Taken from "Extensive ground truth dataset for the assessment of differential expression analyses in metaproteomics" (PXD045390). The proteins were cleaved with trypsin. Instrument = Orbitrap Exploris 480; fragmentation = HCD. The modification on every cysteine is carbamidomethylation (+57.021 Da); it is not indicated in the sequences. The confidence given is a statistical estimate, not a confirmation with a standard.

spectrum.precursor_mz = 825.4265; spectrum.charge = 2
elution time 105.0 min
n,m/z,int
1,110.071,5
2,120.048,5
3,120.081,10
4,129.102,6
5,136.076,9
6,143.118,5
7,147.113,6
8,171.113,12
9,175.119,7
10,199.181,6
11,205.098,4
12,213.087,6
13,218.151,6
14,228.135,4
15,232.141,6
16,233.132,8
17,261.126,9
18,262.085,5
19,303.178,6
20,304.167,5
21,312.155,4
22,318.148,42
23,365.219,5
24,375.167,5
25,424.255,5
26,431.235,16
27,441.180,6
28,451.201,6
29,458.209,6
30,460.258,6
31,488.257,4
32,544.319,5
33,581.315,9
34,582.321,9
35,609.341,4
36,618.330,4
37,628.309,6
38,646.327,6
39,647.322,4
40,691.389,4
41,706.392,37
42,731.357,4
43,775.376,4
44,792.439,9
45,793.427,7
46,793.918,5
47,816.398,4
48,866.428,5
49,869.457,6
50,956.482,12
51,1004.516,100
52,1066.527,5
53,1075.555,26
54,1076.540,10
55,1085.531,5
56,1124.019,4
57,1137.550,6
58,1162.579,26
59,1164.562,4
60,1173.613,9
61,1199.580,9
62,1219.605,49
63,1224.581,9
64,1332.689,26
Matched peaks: 120.081 = immonium F, 143.118 = a2, 171.113 = b2, 175.119 = y1, 213.087 = internal PD, 232.141 = y2, 233.132 = internal LM[+15.9949]-CO, 261.126 = internal LM[+15.9949], 303.178 = y3, 318.148 = b3, 424.255 = b5-CH4SO, 431.235 = b4, 460.258 = a5, 488.257 = b5, 544.319 = y6, 618.330 = a7, 628.309 = b7-H2O, 646.327 = b7, 691.389 = y7, 731.357 = y15-H2O^2, 792.439 = y8, 1004.516 = y10, 1075.555 = y11, 1162.579 = y12, 1219.605 = b12, 1332.689 = y14
Best hit: GLM[+15.9949]LGSAPDTFLGAAGR
Posterior probability: 90%
Modified residues: oxidation on M3; Molecular formula: C71H116N20O23S; Error: +8.6 ppm; Matched intensity: 61%; Observed mass: 1648.838 Da; Stretches of unproven order: G1-L2, P8-D9, G13-A14